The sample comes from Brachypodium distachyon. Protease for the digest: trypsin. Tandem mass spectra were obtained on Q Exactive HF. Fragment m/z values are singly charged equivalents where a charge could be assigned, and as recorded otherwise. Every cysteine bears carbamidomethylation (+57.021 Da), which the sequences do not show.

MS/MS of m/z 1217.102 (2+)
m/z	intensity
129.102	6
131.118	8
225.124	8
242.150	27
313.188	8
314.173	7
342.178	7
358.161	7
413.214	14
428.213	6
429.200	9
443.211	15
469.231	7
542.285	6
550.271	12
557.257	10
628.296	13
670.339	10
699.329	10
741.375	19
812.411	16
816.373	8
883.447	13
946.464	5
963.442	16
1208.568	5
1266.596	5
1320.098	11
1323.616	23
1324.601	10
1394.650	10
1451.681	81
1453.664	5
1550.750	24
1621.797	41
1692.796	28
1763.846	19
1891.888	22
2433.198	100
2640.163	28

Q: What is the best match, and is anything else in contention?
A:
#1 IAEEVGAAAAVGAGGFVFHEHHEK	0.99

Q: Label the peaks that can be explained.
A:
2433.198 parent
1451.681 y13
1621.797 y15
1692.796 y16
242.150 int(AAV)
1550.750 y14
1323.616 y11
1891.888 y19
741.375 b8
1763.846 y17
963.442 y7
812.411 b9
443.211 b4
413.214 y3
883.447 b10
550.271 y4
670.339 b7
1394.650 y12
313.188 int(AAAV)
816.373 y6
358.161 int(EEV)
314.173 b3
542.285 b5
129.102 y1-18
1266.596 y10
1208.568 parent-17^2
946.464 y19^2

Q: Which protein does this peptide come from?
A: Abscisic stress ripening (LOC100844019, I1IN83), residues 95 to 118.

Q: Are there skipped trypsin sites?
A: No missed cleavages.

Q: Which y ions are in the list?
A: y3, y4, y6, y7, y10, y11, y12, y13, y14, y15, y16, y17 and y19.